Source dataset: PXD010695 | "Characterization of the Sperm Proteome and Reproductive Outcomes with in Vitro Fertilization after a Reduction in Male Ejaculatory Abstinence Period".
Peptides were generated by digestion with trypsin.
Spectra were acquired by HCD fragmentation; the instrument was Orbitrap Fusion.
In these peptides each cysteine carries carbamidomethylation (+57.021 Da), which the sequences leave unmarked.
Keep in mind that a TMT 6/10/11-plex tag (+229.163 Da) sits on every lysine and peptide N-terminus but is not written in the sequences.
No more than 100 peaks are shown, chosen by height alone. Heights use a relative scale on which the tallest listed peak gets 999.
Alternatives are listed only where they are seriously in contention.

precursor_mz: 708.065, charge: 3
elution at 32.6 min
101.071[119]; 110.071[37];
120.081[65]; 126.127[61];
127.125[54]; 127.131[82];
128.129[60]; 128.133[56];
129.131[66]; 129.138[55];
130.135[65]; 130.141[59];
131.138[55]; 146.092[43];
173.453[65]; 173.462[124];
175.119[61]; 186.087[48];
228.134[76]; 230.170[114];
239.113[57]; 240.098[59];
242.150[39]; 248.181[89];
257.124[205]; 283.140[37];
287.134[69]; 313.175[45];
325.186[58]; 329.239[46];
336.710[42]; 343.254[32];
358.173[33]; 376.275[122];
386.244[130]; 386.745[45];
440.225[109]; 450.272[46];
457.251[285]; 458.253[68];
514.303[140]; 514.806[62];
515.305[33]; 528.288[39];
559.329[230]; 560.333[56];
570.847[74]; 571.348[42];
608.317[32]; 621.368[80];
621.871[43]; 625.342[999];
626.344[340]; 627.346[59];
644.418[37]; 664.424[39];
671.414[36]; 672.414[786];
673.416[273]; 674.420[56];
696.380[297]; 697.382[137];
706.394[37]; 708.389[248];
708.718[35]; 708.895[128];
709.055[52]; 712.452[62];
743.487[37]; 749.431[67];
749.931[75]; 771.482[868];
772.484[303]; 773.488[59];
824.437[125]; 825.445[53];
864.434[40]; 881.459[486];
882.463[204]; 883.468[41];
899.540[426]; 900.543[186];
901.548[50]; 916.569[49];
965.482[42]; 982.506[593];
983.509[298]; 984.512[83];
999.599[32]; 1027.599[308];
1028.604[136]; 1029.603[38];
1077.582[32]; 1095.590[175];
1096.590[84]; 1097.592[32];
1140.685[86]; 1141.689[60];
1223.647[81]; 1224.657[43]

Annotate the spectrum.
- 175.119: y1
- 457.251: y4
- 528.288: y5
- 625.342: y6
- 313.175: y6++
- 696.380: y7
- 824.437: y8
- 881.459: y9
- 982.506: y10
- 1095.590: y11
- 1223.647: y12
- 329.239: b1
- 559.329: b3
- 672.414: b4
- 771.482: b5
- 899.540: b6
- 1027.599: b7
- 1140.685: b8
- 440.225: y4-NH3
- 608.317: y6-NH3
- 864.434: y9-NH3
- 965.482: y10-NH3
- 1077.582: y11-H2O
- 644.418: a4
- 743.487: a5
- 999.599: a7
- 186.087: internal-GQ
- 228.134: internal-VQ
- 242.150: internal-QL
- 257.124: internal-QQ
- 283.140: internal-PGQ
- 287.134: internal-TGQ
- 358.173: internal-TGQA
- 101.071: immonium Q
- 230.170: whole tag
- 126.127: tag reporter
- 127.125: tag reporter
- 127.131: tag reporter
- 128.129: tag reporter
- 128.133: tag reporter
- 129.131: tag reporter
- 129.138: tag reporter
- 130.135: tag reporter
- 130.141: tag reporter
- 131.138: tag reporter
- 458.253: y4 isotope
- 560.333: b3 isotope
- 626.344: y6 isotope
- 627.346: y6 2nd isotope
- 673.416: b4 isotope
- 674.420: b4 2nd isotope
- 697.382: y7 isotope
- 772.484: b5 isotope
- 773.488: b5 2nd isotope
- 825.445: y8 isotope
- 882.463: y9 isotope
- 883.468: y9 2nd isotope
- 900.543: b6 isotope
- 901.548: b6 2nd isotope
- 983.509: y10 isotope
- 984.512: y10 2nd isotope
- 1028.604: b7 isotope
- 1029.603: b7 2nd isotope
- 1096.590: y11 isotope
- 1097.592: y11 2nd isotope
- 1141.689: b8 isotope
- 1224.657: y12 isotope

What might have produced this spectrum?
#1 VTELVQQLTGQAPAPGQR | near certain, 99%

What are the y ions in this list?
y1, y4, y5, y6, y7, y8, y9, y10, y11 and y12.

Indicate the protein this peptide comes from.
Ubiquitin-like modifier-activating enzyme 7 (UBA7, P41226), residues 971 to 988.